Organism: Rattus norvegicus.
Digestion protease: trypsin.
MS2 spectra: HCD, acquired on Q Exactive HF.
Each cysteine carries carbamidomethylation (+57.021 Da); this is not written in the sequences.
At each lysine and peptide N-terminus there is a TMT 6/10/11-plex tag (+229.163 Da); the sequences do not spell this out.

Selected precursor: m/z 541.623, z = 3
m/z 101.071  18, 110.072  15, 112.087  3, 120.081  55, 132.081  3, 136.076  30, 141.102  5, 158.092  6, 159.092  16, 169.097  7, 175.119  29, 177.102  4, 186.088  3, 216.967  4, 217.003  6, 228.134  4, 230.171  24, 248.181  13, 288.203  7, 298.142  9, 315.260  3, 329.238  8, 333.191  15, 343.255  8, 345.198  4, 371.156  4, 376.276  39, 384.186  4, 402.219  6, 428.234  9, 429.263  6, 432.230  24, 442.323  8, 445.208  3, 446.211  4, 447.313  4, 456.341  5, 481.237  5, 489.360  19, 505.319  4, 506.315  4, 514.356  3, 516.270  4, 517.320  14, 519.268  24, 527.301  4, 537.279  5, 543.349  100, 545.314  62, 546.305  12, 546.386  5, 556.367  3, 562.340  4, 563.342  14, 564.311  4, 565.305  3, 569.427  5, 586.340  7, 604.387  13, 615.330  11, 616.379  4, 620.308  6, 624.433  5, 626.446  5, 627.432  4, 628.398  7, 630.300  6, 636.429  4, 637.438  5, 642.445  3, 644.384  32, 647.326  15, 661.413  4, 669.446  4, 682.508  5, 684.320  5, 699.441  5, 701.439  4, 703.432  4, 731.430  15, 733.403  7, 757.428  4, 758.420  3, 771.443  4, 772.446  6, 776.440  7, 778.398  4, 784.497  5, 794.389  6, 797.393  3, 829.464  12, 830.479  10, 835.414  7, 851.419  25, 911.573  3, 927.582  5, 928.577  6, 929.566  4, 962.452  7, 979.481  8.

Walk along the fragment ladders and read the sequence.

Since the precursor at m/z 541.623 has charge 3+, its neutral mass is 1621.847 Da.

y ions: C-terminus first, starting mass water plus a proton (19.018):
y1 175.119: +156.101 = R
y3 333.191: +158.072 = a gap consistent with A + S, or G + T
y4 519.268: +186.077 = W
y5 647.326: +128.058 = Q
y6 794.389: +147.063 = F
y7 851.419: +57.030 = G
y8 979.481: +128.062 = Q
Taking the last y ion from MH+ leaves 643.37 = an unresolved gap

b ladder (N-terminus first), start = proton (1.007):
b1 345.198: +344.191 = D with the terminal +229.16
b2 432.230: +87.032 = S
b3 545.314: +113.084 = L/I
b4 644.384: +99.070 = V
b5 772.446: +128.062 = Q
b6 829.464: +57.018 = G

That gives DSLVQGFQW[158.072 Da]R; these steps do not settle the rest. I and L are not distinguished.

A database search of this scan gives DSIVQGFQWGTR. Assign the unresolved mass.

158.072 = GT (calculated 158.069)
The whole peptide comes to 1621.842 Da, against 1621.847 measured.

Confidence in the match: 99%
Explained peaks: b3 (545.314), imm(F) (120.081), b4 (644.384), y1 (175.119), y7 (851.419), y4 (519.268), whole tag (230.171), b2 (432.230), imm(Q) (101.071), imm(W) (159.092), y5 (647.326), y3 (333.191), a3 (517.320), b6 (829.464), y8 (979.481), y8-NH3 (962.452), y6 (794.389), b5 (772.446), y5-NH3 (630.300), y1-NH3 (158.092), y8-H2O^2 (481.237), b3-H2O (527.301), b1 (345.198), imm(R-NH3) (112.087)